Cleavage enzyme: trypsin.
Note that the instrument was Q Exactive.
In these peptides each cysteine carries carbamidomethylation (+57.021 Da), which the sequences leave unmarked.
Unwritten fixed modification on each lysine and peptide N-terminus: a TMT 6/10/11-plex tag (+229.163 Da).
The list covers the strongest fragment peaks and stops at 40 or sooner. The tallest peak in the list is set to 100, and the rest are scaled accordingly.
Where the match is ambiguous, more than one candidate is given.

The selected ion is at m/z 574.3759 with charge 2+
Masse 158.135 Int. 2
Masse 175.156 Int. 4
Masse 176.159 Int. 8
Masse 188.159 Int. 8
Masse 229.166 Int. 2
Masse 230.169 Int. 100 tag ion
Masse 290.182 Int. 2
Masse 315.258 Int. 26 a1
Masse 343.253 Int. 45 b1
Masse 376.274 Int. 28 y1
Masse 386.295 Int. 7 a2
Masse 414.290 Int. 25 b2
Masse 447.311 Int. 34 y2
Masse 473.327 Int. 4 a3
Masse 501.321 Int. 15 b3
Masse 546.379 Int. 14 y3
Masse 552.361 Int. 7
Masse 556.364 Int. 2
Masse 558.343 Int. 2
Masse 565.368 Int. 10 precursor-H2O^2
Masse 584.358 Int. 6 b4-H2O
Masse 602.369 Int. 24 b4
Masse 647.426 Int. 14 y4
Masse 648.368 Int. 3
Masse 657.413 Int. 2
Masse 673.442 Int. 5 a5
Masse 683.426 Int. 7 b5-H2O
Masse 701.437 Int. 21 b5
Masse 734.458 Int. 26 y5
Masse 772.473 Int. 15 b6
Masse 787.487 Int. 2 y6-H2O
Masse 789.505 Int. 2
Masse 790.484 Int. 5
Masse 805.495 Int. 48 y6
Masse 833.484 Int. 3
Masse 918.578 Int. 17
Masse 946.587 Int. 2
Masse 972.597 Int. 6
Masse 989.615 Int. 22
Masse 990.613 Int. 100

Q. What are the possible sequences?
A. {"LASTVAK": 0.99}